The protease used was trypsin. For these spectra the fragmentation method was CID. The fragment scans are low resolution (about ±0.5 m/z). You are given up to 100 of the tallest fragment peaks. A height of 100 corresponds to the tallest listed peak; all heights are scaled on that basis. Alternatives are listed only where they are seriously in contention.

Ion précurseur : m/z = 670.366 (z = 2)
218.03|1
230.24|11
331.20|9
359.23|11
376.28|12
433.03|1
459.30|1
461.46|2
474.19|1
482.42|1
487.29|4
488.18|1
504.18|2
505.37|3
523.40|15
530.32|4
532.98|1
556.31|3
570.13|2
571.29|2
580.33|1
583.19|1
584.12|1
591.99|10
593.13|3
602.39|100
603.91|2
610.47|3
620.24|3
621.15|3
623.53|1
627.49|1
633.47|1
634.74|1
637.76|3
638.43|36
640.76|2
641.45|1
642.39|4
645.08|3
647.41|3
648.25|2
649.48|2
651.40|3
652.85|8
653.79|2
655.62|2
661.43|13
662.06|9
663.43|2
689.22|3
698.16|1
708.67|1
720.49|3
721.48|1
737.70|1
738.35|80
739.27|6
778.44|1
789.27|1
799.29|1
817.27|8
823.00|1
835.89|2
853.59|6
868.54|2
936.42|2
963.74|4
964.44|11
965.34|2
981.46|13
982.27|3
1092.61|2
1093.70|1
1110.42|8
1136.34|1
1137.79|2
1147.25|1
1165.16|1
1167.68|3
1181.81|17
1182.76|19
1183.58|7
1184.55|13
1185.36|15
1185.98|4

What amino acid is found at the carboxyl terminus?
Lysine (K)

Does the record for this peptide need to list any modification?
Yes. What should be reported: a TMT 6/10/11-plex tag on the N-terminus and a TMT 6/10/11-plex tag on K7.

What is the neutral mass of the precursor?
1338.717 Da, calculated as (m/z − 1.00728) × 2.

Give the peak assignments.
y1 = 376.28, y2 = 523.40, y3 = 651.40, y4 = 738.35, y5 = 853.59, y6 = 981.46, b1 = 359.23, b2 = 487.29, b3 = 602.39, b4 = 689.22, b5 = 817.27, b6 = 964.44, y2-H2O = 505.37, y4-H2O = 720.49, a1 = 331.20, a6 = 936.42, parent-H2O 2+ = 661.43, b2 M+1 = 488.18, y4 M+1 = 739.27, b6 M+1 = 965.34, y6 M+1 = 982.27

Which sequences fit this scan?
[TMT6plex]-EQDSQFK[TMT6plex] (near certain)

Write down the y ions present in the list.
y1, y2, y3, y4, y5 and y6.

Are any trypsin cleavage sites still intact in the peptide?
No site was missed.

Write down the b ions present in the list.
b1, b2, b3, b4, b5 and b6.

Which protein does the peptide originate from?
ATPase family gene 2 protein homolog A (Afg2a, Q3UMC0, Mus musculus), residues 343 to 349.